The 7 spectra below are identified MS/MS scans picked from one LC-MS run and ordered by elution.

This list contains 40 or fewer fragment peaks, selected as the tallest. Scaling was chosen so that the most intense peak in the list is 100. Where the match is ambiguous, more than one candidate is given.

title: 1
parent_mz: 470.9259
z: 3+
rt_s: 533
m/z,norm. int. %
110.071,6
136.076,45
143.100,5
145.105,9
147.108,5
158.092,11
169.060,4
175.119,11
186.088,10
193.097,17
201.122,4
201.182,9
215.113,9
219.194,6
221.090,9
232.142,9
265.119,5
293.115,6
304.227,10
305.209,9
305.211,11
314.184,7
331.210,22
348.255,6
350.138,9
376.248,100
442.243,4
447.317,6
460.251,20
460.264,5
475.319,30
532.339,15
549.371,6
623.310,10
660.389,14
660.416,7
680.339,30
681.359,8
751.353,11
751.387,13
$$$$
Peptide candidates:
  [iTRAQ8plex]-AVGQAGYEVGR - near certain, 99%
Labelled peaks: 136.076 imm Y; 158.092 y1-NH3+; 175.119 y1+; 186.088 GQ internal; 215.113 y2-NH3+; 232.142 y2+; 265.119 YE-CO internal; 293.115 YE internal; 305.211 intact tag; 314.184 y3-NH3+; 331.210 y3+; 348.255 a1+; 350.138 GYE internal; 376.248 b1+; 442.243 y4-H2O+; 447.317 a2+; 460.251 y4+; 475.319 b2+; 532.339 b3+; 623.310 y5+; 660.389 b4+; 680.339 y6+; 751.387 y7+

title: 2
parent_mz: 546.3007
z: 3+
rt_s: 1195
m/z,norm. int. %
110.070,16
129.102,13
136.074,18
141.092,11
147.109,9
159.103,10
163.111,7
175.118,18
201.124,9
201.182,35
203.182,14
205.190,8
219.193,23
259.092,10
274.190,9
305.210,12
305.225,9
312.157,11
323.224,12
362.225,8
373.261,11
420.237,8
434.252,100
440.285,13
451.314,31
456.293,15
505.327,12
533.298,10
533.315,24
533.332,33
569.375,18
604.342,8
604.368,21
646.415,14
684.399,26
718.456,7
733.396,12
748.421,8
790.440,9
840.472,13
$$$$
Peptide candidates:
  [iTRAQ8plex]-EVAEGVDLM[Oxidation]VVR - near certain, 99%
Labelled peaks: 175.118 y1+; 274.190 y2+; 373.261 y3+; 434.252 b1+; 505.327 a2+; 533.332 b2+; 604.368 b3+; 733.396 b4+; 748.421 y6+; 790.440 b5+

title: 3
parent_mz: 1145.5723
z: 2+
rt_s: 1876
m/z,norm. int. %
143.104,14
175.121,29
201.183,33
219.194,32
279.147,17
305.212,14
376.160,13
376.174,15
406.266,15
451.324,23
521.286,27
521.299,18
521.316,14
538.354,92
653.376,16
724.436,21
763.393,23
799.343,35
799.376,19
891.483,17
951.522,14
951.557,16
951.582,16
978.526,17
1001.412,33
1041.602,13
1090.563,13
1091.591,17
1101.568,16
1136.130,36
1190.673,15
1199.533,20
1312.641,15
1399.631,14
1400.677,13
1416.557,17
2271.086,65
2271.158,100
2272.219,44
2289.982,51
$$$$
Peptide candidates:
  [iTRAQ8plex]-TDIEQSIVVSDYSQMDR - near certain, 99%
Labelled peaks: 175.121 y1+; 406.266 b1+; 521.286 b2+; 799.343 y6+; 891.483 b5+; 978.526 b6+; 1001.412 y8+; 1091.591 b7+; 1190.673 b8+; 1199.533 y10+; 1312.641 y11+; 1399.631 y12+

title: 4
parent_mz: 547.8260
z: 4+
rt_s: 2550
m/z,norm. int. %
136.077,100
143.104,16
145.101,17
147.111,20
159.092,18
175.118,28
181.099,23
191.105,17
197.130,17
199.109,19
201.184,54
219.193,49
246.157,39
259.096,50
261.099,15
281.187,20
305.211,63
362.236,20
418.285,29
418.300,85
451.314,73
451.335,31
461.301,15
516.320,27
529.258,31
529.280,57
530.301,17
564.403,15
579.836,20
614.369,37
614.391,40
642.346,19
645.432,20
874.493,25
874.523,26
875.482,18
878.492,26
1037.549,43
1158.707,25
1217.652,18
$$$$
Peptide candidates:
  [iTRAQ8plex]-LQVNDYPTLLLYK[iTRAQ8plex] - near certain, 99%
Labelled peaks: 136.077 imm Y; 305.211 intact tag; 418.300 b1+; 451.314 y1+; 614.391 y2+; 645.432 b3+; 874.493 b5+; 1037.549 b6+; 1217.652 b8-H2O+

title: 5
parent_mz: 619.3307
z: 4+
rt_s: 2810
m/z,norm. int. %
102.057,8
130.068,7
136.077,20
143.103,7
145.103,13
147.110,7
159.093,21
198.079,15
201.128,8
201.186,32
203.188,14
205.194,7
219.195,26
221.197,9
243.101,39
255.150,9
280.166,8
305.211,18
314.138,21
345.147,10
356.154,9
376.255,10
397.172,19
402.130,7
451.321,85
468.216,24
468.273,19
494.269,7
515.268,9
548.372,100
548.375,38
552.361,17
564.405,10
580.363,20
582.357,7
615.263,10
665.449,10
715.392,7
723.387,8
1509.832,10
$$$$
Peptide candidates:
  [Acetyl]-AEATAEQLAATTINDDGIVPK[iTRAQ8plex] - very likely, 90%
Labelled peaks: 102.057 imm E; 243.101 b2+; 314.138 b3+; 397.172 b4-H2O+; 402.130 NDDG internal; 451.321 y1+; 468.216 b5-H2O+; 548.372 y2+; 615.263 b6+

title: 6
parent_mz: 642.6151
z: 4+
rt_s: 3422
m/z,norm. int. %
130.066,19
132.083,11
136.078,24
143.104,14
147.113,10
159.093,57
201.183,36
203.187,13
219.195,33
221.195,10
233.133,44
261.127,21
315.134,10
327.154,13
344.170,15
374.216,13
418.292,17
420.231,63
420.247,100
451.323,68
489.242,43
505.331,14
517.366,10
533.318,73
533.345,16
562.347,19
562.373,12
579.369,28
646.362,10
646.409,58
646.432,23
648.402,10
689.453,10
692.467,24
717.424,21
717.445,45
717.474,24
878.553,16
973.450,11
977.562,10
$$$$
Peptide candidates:
  [iTRAQ8plex]-DILAPYLDVAENAWLQK[iTRAQ8plex] - near certain, 99%
Labelled peaks: 136.078 imm Y; 159.093 imm W; 420.247 b1+; 451.323 y1+; 505.331 a2+; 533.318 b2+; 562.347 y2-NH3+; 579.369 y2+; 646.409 b3+; 689.453 a4+; 692.467 y3+; 717.445 b4+; 878.553 y4+; 977.562 b6+

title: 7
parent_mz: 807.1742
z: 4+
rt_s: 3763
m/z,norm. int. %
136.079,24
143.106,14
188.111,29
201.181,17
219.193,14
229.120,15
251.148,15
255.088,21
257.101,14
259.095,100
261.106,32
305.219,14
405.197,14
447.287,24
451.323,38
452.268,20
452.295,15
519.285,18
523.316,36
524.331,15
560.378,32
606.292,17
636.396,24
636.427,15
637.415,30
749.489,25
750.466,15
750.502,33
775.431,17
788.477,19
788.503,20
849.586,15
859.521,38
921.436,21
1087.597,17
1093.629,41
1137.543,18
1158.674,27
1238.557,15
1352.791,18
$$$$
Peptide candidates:
  [iTRAQ8plex]-AAIVEAIDAMAELGAGTVTTDDSLSGTWR - very likely, 90%
Labelled peaks: 447.287 b2+; 560.378 b3+; 606.292 y5+; 788.477 b5+; 859.521 b6+; 921.436 y8+; 1158.674 b9+; 1238.557 y11+

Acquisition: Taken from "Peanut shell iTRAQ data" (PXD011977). Species of origin: Arachis hypogaea. Experimental condition: run type: fraction series; material: shell; extract: high-pH reversed-phase peptide fraction; itraq channels: mixed treatment conditions. The proteins had been digested by trypsin. Measured on TripleTOF 5600.